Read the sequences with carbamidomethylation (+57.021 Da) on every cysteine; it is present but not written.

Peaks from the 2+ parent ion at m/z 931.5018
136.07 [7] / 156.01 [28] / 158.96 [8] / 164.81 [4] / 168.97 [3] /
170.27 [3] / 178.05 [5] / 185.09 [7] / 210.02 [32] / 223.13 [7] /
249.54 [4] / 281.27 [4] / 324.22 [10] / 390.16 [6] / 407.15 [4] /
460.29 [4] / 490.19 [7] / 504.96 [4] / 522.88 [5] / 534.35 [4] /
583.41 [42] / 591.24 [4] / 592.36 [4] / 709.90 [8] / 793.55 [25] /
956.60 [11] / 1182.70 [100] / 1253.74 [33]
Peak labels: y10 (1182.70), y5 (583.41), y11 (1253.74), y7 (793.55), y8 (956.60), internal LPL (324.22), Imm-Y (136.07), b2-H2O (185.09), internal PEY (390.16), b6-H2O (591.24), internal ADGY (407.15)
Proposed sequence: TTADGYAPEYPLPLIIK
How sure: good
Modifications: none
Chemical formula: C88H136N18O26
Theoretical neutral mass: 1860.9873 Da
Precursor error: +0.9 ppm
Cleavages seen: 5 of 16
Measured neutral mass: 1860.989 Da

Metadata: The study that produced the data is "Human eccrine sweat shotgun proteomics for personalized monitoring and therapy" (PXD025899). The specimen is from Homo sapiens. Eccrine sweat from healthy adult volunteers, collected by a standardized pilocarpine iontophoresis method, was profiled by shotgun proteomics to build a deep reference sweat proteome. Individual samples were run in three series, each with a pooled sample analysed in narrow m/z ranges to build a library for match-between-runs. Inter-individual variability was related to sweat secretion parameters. Recorded for this sample: material: eccrine sweat; clinical group: healthy. Peptides were produced with trypsin as the protease. For these measurements the instrument was Q Exactive Plus. The peak lists were processed by MaxQuant, which moves fragments of known charge to their 1+ m/z.